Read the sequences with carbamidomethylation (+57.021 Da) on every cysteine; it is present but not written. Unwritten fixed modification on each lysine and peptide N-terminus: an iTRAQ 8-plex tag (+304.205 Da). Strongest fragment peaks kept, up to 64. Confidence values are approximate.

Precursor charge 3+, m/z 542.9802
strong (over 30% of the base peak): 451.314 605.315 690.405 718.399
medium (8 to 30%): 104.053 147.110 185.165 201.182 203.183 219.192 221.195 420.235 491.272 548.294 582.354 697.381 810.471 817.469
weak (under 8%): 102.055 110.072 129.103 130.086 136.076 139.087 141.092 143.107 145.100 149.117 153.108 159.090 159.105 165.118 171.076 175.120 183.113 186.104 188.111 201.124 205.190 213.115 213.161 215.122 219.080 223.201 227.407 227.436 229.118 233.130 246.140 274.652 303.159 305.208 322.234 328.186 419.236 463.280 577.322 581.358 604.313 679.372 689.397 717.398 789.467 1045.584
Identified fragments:
451.31	y1
582.35	y2
697.38	y3
810.47	y4
420.24	b1
491.27	b2
548.29	b3
605.32	b4
718.40	b5
817.47	b6
1045.58	b8
679.37	y3-H2O
463.28	a2
577.32	a4
690.41	a5
789.47	a6
201.12	int. ID-CO
229.12	int. ID
328.19	int. VID
104.05	Imm-M
305.21	tag ion
ID: DAGGLVIDMK, near certain
Mods: only the fixed ones
Calculated monoisotopic mass: 1625.9272 Da
Precursor error: -5.2 ppm
Share of listed intensity explained: 69%
Residues the ladder does not order: none

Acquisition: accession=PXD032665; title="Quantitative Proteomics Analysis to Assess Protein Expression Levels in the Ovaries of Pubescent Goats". The sample was taken from Capra hircus. Proteins were digested with trypsin. The measurements were made on Q Exactive HF.